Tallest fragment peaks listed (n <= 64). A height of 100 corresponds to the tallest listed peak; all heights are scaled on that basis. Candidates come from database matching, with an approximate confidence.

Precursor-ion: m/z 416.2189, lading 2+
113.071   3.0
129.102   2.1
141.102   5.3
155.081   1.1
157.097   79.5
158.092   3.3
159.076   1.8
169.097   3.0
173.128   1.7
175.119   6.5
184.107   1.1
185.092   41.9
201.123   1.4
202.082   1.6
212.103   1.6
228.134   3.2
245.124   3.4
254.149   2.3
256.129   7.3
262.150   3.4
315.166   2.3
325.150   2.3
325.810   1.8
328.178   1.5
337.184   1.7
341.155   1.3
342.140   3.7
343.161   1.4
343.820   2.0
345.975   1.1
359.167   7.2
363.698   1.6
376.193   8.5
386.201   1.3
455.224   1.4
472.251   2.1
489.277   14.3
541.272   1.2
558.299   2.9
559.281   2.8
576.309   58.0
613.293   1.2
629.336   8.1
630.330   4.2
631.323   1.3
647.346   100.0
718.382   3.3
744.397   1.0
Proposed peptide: [Delta:H(2)C(2)]-SAASLNSR
How sure: 80%
Explained peaks:
a2 157.10
y1-NH3 158.09
AS internal 159.08
SL-CO internal 173.13
y1 175.12
b2 185.09
SL internal 201.12
NS internal 202.08
a3 228.13
y2-NH3 245.12
b3 256.13
y2 262.15
a4 315.17
b4-H2O 325.15
b4 343.16
y3-NH3 359.17
y3 376.19
ASLN internal 386.20
y4-NH3 472.25
y4 489.28
y5-H2O 558.30
y5-NH3 559.28
y5 576.31
y6-H2O 629.34
y6 647.35
y7 718.38

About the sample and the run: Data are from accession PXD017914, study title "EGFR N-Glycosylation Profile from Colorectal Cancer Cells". Organism of origin: Homo sapiens. Recorded for this sample: material: EGFR immunoprecipitate from colorectal cancer cells (in-gel digest); extract: EGFR immunoprecipitation, ~170 kDa gel band. enzyme=trypsin. Precursors were fragmented using HCD; instrument: Orbitrap Fusion.